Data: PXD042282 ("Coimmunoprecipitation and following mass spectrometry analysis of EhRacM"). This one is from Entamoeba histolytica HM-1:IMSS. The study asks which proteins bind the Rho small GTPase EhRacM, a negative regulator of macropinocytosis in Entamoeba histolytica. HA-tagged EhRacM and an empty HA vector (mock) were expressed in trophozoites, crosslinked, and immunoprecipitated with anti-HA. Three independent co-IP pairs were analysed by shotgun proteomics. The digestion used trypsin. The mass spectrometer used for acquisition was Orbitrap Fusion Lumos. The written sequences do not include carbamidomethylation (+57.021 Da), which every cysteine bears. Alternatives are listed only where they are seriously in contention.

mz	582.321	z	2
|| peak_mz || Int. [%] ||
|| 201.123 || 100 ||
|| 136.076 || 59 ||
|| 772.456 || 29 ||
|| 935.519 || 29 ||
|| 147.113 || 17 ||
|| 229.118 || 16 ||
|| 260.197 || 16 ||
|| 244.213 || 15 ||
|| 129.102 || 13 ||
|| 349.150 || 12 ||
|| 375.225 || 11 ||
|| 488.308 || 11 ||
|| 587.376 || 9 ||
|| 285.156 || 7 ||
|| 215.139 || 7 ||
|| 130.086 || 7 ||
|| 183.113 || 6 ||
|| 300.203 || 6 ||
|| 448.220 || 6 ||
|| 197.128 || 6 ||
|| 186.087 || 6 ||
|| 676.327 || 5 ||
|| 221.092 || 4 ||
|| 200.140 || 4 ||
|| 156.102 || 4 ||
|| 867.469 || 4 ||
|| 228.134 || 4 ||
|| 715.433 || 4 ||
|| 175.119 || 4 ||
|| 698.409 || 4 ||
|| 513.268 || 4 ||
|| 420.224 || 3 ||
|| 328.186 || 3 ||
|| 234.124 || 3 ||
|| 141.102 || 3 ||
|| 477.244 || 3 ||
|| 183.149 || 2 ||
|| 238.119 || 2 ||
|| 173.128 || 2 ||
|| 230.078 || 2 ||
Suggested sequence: DIYGQVIDIK
Assignment confidence: high
Modified residues: none
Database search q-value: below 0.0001
Protein match: Paxillin, putative (EHI_050720, C4LTU2)
Neutral mass: 1162.627 Da
Order not fixed by the main ion series: D1-I2
Interpreted peaks: 201.123: a2, 136.076: Y immonium, 772.456: y7, 935.519: y8, 147.113: y1, 229.118: b2, 260.197: y2, 129.102: y1-H2O, 349.150: int(YGQ), 375.225: y3, 488.308: y4, 587.376: y5, 285.156: int(GQV), 130.086: y1-NH3, 448.220: int(YGQV), 186.087: int(GQ), 676.327: b6, 221.092: int(YG), 200.140: int(QV-CO), 228.134: int(QV), 715.433: y6, 698.409: y6-NH3, 328.186: int(VID)